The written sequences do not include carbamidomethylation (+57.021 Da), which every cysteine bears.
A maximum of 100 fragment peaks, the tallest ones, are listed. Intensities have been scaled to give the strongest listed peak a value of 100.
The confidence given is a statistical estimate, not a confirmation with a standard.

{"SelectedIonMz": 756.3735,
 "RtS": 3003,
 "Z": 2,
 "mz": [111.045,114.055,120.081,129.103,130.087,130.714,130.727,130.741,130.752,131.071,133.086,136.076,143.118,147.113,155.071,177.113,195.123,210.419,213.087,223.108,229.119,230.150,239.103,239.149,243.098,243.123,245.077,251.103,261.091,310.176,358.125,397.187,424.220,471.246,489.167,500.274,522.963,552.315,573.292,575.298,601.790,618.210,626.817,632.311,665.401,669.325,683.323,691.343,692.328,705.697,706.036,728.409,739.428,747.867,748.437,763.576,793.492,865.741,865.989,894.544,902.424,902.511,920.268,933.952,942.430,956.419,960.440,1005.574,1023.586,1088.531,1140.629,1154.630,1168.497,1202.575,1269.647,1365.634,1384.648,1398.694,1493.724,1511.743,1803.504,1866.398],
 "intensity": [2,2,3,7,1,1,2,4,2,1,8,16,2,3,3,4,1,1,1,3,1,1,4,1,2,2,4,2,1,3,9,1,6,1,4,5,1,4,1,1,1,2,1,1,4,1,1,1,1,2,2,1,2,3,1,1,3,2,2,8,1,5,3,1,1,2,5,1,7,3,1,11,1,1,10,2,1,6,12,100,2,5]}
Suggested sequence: [+42.0106]-AEDMETKIKNYK
Match probability: 99%
Elemental formula: C65H106N16O23S
Calculated mass: 1510.7337 Da
Precursor mass error: -0.9 ppm
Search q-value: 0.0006
From protein: Cytochrome c oxidase subunit 6B1 (COX6B1, P14854)
Taxon: Homo sapiens
Residues whose order the peaks leave open: none
Fragment ions: 114.055 is b1; 129.103 is y1-H2O; 130.087 is y1-NH3; 136.076 is immonium Y; 147.113 is y1; 243.098 is b2; 310.176 is y2; 358.125 is b3; 424.220 is y3; 489.167 is b4; 552.315 is y4; 601.790 is b10(2+); 618.210 is b5; 626.817 is y10-NH3(2+); 665.401 is y5; 683.323 is b11(2+); 691.343 is y11-NH3(2+); 747.867 is parent-NH3(2+); 793.492 is y6; 894.544 is y7; 942.430 is b8-H2O; 960.440 is b8; 1005.574 is y8-H2O; 1023.586 is y8; 1088.531 is b9; 1154.630 is y9; 1202.575 is b10; 1269.647 is y10; 1365.634 is b11; 1398.694 is y11; 1511.743 is parent

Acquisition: Sample species: Homo sapiens. The sample: strain: Fibro-iPSC; material: cells; treatment: untreated; extract: MHC class I immunoprecipitation (W6/32). The peptides were analyzed without enzymatic digestion. Recorded on Q Exactive HF.